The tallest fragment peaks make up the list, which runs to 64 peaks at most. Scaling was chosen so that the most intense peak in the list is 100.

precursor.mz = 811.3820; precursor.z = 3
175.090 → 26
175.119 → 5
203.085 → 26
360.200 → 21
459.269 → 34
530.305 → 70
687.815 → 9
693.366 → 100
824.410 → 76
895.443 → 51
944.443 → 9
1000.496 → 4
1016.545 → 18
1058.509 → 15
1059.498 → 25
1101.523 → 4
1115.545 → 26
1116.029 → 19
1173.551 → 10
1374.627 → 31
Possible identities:
1. AMLDDLRNATGTDYAMYAVANR, 99%
Molecular formula: C102H162N30O35S2; Share of listed intensity explained: 88%; Bond coverage: 12 of 21; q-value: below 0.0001; Protein's organism: Pseudomonas putida; Residues whose order the peaks leave open: A1-M2, L3-A9, G11-T12, A20-N21
Interpreted peaks:
a2: 175.090
y1: 175.119
b2: 203.085
y3: 360.200
y4: 459.269
y5: 530.305
b13 2+: 687.815
y6: 693.366
y7: 824.410
y8: 895.443
b9: 1000.496
y9: 1058.509
b10: 1101.523
y20 2+: 1115.545
y10: 1173.551
b13: 1374.627

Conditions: This one is from Pseudomonas putida KT2440. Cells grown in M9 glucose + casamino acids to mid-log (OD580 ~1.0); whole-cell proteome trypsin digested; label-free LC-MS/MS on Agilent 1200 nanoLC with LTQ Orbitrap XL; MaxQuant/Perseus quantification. The digestion used trypsin. MS instrument: LTQ Orbitrap XL.